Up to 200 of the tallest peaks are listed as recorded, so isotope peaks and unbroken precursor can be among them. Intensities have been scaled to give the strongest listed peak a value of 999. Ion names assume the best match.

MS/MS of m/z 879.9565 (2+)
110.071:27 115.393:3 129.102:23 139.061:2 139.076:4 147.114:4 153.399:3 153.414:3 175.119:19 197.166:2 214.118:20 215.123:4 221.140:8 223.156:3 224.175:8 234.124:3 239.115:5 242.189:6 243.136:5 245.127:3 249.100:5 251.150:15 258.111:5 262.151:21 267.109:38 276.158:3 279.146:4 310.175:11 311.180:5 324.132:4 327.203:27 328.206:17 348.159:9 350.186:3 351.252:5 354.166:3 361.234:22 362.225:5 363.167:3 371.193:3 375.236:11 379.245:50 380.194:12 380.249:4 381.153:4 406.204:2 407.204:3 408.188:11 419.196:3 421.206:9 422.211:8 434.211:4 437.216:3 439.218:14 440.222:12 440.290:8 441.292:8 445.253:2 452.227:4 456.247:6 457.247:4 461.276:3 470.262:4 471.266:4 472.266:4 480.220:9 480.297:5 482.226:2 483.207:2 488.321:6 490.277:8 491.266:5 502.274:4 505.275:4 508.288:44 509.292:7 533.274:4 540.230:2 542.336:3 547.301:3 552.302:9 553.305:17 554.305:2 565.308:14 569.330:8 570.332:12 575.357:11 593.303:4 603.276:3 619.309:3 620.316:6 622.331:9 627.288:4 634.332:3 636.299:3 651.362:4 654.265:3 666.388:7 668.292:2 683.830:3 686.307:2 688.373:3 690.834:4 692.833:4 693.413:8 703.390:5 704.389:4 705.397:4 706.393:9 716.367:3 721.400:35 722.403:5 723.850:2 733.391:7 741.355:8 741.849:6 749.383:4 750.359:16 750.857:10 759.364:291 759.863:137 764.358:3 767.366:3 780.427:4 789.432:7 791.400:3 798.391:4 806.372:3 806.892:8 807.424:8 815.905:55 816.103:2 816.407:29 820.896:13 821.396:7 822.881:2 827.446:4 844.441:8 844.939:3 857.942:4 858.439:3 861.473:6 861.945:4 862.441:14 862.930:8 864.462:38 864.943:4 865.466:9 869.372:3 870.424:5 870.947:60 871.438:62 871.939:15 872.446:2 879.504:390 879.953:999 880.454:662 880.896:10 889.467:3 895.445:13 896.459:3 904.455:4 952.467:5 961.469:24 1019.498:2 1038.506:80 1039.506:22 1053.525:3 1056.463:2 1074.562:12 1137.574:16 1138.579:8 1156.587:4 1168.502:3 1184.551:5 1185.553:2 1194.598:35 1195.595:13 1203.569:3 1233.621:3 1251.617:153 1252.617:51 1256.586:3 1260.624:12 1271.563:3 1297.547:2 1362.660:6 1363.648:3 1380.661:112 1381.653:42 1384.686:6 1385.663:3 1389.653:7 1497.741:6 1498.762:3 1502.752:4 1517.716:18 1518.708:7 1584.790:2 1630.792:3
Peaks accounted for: 175.119 -> y1+ +R | 262.151 -> y2+ +S | 375.236 -> y3+ +I | 488.321 -> y4+ +L | 575.357 -> y5+ +S | 706.393 -> y6+ +M | 864.462 -> y8+ +GT | 1038.506 -> y9+ +C(pam) | 1137.574 -> y10+ +V | 1194.598 -> y11+ +G | 1251.617 -> y12+ +G | 1380.661 -> y13+ +E | 690.834 -> y13++ | 1517.716 -> y14+ +H | 759.364 -> y14++ | 1630.792 -> y15+ +L | 815.905 -> y15++ | 242.189 -> b2+ +KL | 379.245 -> b3+ +H | 508.288 -> b4+ +E | 565.308 -> b5+ +G | 622.331 -> b6+ +G | 721.400 -> b7+ +V | 895.445 -> b8+ +C(pam) | 952.467 -> b9+ +G | 1184.551 -> b11+ +TM | 636.299 -> b12++ +S | 692.833 -> b13++ +L | 749.383 -> b14++ +I | 1584.790 -> b15+ +S | 245.127 -> y2-NH3+ | 789.432 -> y7-H2O+ | 1362.660 -> y13-H2O+ | 750.359 -> y14-H2O++ | 224.175 -> b2-H2O+ | 361.234 -> b3-H2O+ | 490.277 -> b4-H2O+ | 491.266 -> b4-NH3+ | 547.301 -> b5-H2O+ | 703.390 -> b7-H2O+ | 439.218 -> b8-H2O++ | 627.288 -> b12-H2O++ | 683.830 -> b13-H2O++ | 351.252 -> a3+ | 870.947 -> prec-H2O++ | 871.438 -> prec-NH3++ | 879.953 -> prec++ | 214.118 -> internal GGV | 223.156 -> internal LH-CO | 239.115 -> internal HE-CO | 249.100 -> internal HE-H2O | 251.150 -> internal LH | 267.109 -> internal HE | 324.132 -> internal HEG | 380.194 -> internal LHE | 381.153 -> internal HEGG | 437.216 -> internal LHEG | 110.071 -> Imm-H | 215.123 -> internal GGV 13C | 380.249 -> b3+ 13C | 509.292 -> b4+ 13C | 704.389 -> b7-H2O+ 13C | 722.403 -> b7+ 13C | 750.857 -> y14-H2O++ 13C | 759.863 -> y14++ 13C | 816.407 -> y15++ 13C | 865.466 -> y8+ 13C | 871.939 -> prec-NH3++ 13C | 872.446 -> prec-NH3++ 13C2 | 880.454 -> prec++ 13C | 1039.506 -> y9+ 13C | 1138.579 -> y10+ 13C | 1185.553 -> b11+ 13C | 1195.595 -> y11+ 13C | 1252.617 -> y12+ 13C | 1381.653 -> y13+ 13C | 1518.708 -> y14+ 13C
Candidate: KLHEGGVC(pam)GTMSLISR
Confidence: probable, 90%
Mods: propionamide on C8; Monoisotopic mass: 1757.8917 Da; Bond coverage: 15 of 15; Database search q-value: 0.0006

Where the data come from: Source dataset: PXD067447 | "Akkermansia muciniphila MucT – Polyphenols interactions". The biological source of the sample is Akkermansia muciniphila ATCC BAA-835. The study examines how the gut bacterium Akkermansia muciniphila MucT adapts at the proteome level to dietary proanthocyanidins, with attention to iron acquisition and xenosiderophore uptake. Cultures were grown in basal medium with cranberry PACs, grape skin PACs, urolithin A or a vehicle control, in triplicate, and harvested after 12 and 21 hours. The sample: strain: MucT (ATCC BAA-835); material: cells; medium: basal medium; treatment: vehicle control; time: 12 h. enzyme=trypsin. The instrument in this experiment was Orbitrap Exploris 480; ions were fragmented by HCD.